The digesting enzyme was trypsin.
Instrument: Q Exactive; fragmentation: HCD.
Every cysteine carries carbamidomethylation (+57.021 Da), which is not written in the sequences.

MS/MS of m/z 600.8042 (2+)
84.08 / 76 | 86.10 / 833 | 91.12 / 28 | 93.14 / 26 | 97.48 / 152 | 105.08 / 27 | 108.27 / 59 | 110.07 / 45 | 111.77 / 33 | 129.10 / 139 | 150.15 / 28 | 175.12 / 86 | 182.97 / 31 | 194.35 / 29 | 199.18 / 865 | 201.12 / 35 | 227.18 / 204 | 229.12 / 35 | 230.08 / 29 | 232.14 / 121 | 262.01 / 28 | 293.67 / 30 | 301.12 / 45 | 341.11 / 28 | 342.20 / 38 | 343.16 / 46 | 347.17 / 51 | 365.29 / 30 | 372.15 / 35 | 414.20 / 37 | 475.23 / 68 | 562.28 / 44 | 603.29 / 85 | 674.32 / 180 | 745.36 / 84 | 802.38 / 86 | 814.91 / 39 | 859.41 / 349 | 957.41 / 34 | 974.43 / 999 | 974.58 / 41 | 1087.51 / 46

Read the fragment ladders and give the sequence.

At charge 2+, a precursor m/z of 600.8042 gives a neutral mass of 1199.594 Da.

y series | from C-terminus | start H2O + H+ (19.018):
y1 175.12: +156.10 = R
y2 232.14: +57.02 = G
y3 347.17: +115.03 = D
y4 475.23: +128.06 = Q
y5 603.29: +128.06 = Q
y6 674.32: +71.03 = A
y7 745.36: +71.04 = A
y8 802.38: +57.02 = G
y9 859.41: +57.03 = G
y10 974.43: +115.02 = D
y11 1087.51: +113.08 = L/I
MH+ - last y ion: 113.09 = L/I

The b series goes from the N-terminus, and its starting value is a proton (1.007):
b2 227.18: +226.17 = maybe L/I + L/I
b3 342.20: +115.02 = D

Sequence matched: IIDGGAAQQDGR (theoretical mass 1199.589 Da). The ladders do not distinguish L from I.

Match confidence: almost certain
Matched peaks: 86.10 = L/I immonium, 175.12 = y1, 199.18 = a2, 201.12 = internal-ID-CO, 227.18 = b2, 229.12 = internal-ID, 230.08 = internal-DGG, 232.14 = y2, 301.12 = internal-QDG, 342.20 = b3, 343.16 = internal-IDGG, 347.17 = y3, 372.15 = internal-QQD, 475.23 = y4, 603.29 = y5, 674.32 = y6, 745.36 = y7, 802.38 = y8, 859.41 = y9, 974.43 = y10, 1087.51 = y11